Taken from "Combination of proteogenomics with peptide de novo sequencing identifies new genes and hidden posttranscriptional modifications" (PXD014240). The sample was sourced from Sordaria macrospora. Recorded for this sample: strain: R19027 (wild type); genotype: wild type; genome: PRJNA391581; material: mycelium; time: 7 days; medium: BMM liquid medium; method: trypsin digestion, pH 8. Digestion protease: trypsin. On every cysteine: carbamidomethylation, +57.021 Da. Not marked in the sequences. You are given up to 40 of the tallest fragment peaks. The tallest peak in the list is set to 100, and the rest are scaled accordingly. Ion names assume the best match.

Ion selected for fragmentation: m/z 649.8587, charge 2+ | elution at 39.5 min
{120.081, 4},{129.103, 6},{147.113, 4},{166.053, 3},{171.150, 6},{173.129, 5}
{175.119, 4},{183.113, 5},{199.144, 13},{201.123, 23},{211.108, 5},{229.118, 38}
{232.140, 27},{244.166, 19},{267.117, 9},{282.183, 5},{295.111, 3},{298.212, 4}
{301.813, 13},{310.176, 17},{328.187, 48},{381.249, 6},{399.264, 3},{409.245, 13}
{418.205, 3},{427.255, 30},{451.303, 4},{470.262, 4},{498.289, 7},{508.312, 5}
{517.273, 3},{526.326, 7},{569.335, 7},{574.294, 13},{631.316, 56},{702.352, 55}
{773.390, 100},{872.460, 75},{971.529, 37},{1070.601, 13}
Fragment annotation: 175.12 is y1 +R, 232.14 is y2 +G, 418.21 is y4 +AD, 517.27 is y5 +V, 574.29 is y6 +G, 631.32 is y7 +G, 702.35 is y8 +A, 773.39 is y9 +A, 872.46 is y10 +V, 971.53 is y11 +V, 1070.60 is y12 +V, 229.12 is b2 +EV, 328.19 is b3 +V, 427.26 is b4 +V, 526.33 is b5 +V, 211.11 is b2-H2O, 310.18 is b3-H2O, 409.25 is b4-H2O, 508.31 is b5-H2O, 201.12 is a2, 171.15 is VV-CO internal, 199.14 is VV internal, 298.21 is VVV internal
Leading candidate: EVVVVAAGGVADGR (confident)
Elemental formula: C55H95N17O19
Theoretical neutral mass: 1297.6990 Da
Precursor error: +2.9 ppm
Matched intensity: 85%
Bonds covered: 11 of 13
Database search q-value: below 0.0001
From protein: Nitronate monooxygenase domain-containing protein (SMACR_06122, A0A8S8ZWE9)
Protein positions: 225-238
Species: Sordaria macrospora
Stretches of unproven order: E1-V2, A11-D12